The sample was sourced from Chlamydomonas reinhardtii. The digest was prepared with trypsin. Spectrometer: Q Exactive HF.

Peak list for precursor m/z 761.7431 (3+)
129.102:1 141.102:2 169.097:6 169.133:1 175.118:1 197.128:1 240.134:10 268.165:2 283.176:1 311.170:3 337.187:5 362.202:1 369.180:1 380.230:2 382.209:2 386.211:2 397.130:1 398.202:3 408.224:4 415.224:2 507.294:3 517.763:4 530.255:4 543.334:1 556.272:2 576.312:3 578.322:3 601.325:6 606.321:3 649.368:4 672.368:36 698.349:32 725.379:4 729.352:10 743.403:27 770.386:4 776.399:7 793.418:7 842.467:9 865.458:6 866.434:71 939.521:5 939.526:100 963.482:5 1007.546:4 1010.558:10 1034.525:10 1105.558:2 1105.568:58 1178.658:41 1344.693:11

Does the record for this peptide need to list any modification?
No modification to report.

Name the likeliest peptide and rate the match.
- KGSDAAPAPAPAAPAAPVAPAAAASGK, probability 99%

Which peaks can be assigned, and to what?
129.102	y_1-18
169.097	b_2-17
169.133	int. PV-28
197.128	int. PV
240.134	int. AAP
268.165	int. APV
311.170	int. AAPA
337.187	int. APAP
362.202	y_4
382.209	int. PAAAA
398.202	b_9(2+)
408.224	int. PAPAA
415.224	y_5-18
507.294	int. PAAPVA
517.763	b_12(2+)
530.255	b_6
672.368	y_8
698.349	b_8
743.403	y_9
842.467	y_10
866.434	b_10
939.521	y_23-18(2+)
939.526	y_11
963.482	b_11
1010.558	y_12
1034.525	b_12
1105.568	b_13
1178.658	y_14
1344.693	b_16

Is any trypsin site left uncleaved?
Count: 1. Location: after K1.

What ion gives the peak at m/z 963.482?
You are looking at b_11 at m/z 963.482, which corresponds to the first 11 residues (KGSDAAPAPAP), charge 1+.

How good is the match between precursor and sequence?
The error is +2.4 ppm relative to the theoretical m/z of 761.7412.

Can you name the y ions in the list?
y4, y8, y9, y10, y11, y12 and y14.